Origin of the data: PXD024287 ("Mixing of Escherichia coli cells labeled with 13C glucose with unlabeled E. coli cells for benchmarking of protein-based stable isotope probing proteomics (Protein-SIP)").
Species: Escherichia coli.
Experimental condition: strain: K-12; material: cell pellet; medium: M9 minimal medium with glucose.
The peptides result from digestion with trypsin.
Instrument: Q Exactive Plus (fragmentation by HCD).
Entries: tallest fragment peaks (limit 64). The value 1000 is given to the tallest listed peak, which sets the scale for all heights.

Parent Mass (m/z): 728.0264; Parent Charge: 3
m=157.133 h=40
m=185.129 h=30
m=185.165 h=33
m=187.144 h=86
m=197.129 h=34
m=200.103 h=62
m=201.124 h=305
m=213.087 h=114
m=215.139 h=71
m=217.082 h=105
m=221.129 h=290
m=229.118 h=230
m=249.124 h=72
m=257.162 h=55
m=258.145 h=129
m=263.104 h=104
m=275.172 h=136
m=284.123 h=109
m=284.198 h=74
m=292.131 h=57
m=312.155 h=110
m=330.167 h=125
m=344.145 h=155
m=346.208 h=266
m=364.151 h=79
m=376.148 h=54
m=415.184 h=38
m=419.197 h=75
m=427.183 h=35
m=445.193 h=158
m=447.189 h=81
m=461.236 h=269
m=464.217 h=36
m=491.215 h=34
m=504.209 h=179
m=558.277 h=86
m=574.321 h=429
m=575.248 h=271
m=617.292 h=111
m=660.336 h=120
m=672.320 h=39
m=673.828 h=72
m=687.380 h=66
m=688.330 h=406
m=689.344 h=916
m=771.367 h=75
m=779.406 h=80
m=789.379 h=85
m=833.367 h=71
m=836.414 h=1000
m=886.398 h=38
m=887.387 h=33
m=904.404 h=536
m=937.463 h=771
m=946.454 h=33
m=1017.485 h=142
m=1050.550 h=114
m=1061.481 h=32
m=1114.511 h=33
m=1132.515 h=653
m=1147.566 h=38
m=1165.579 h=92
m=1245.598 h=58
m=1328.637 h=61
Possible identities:
#1 APDYQITDIDLTFDLDAQK (0.98)
Mass error: +4.4 ppm | Matched intensity: 93% | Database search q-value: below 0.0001 | Organism: Escherichia coli | Observed mass: 2181.057 Da
Interpreted peaks:
m=157.133 h=40 "none"
m=185.129 h=30 "none"
m=185.165 h=33 "none"
m=187.144 h=86 "internal IT-CO"
m=197.129 h=34 "internal IT-H2O"
m=200.103 h=62 "internal AQ"
m=201.124 h=305 "internal DI-CO"
m=213.087 h=114 "internal PD"
m=215.139 h=71 "internal IT"
m=217.082 h=105 "internal TD"
m=221.129 h=290 "internal TF-CO"
m=229.118 h=230 "internal DI"
m=249.124 h=72 "internal TF"
m=257.162 h=55 "y2-H2O"
m=258.145 h=129 "y2-NH3"
m=263.104 h=104 "internal FD"
m=275.172 h=136 "y2"
m=284.123 h=109 "b3"
m=284.198 h=74 "none"
m=292.131 h=57 "internal YQ"
m=312.155 h=110 "internal ITD-H2O"
m=330.167 h=125 "internal ITD"
m=344.145 h=155 "internal DID"
m=346.208 h=266 "y3"
m=364.151 h=79 "internal TFD"
m=376.148 h=54 "internal PDY"
m=415.184 h=38 "internal DLDA"
m=419.197 h=75 "none"
m=427.183 h=35 "none"
m=445.193 h=158 "internal TDID"
m=447.189 h=81 "b4"
m=461.236 h=269 "y4"
m=464.217 h=36 "none"
m=491.215 h=34 "internal FDLD"
m=504.209 h=179 "internal PDYQ"
m=558.277 h=86 "none"
m=574.321 h=429 "y5"
m=575.248 h=271 "b5"
m=617.292 h=111 "internal PDYQI"
m=660.336 h=120 "a6"
m=672.320 h=39 "y6-NH3"
m=673.828 h=72 "none"
m=687.380 h=66 "none"
m=688.330 h=406 "b6"
m=689.344 h=916 "y6"
m=771.367 h=75 "b7-H2O"
m=779.406 h=80 "none"
m=789.379 h=85 "b7"
m=833.367 h=71 "none"
m=836.414 h=1000 "y7"
m=886.398 h=38 "b8-H2O"
m=887.387 h=33 "b8-NH3"
m=904.404 h=536 "b8"
m=937.463 h=771 "y8"
m=946.454 h=33 "none"
m=1017.485 h=142 "b9"
m=1050.550 h=114 "y9"
m=1061.481 h=32 "none"
m=1114.511 h=33 "b10-H2O"
m=1132.515 h=653 "b10"
m=1147.566 h=38 "y10-H2O"
m=1165.579 h=92 "y10"
m=1245.598 h=58 "b11"
m=1328.637 h=61 "b12-H2O"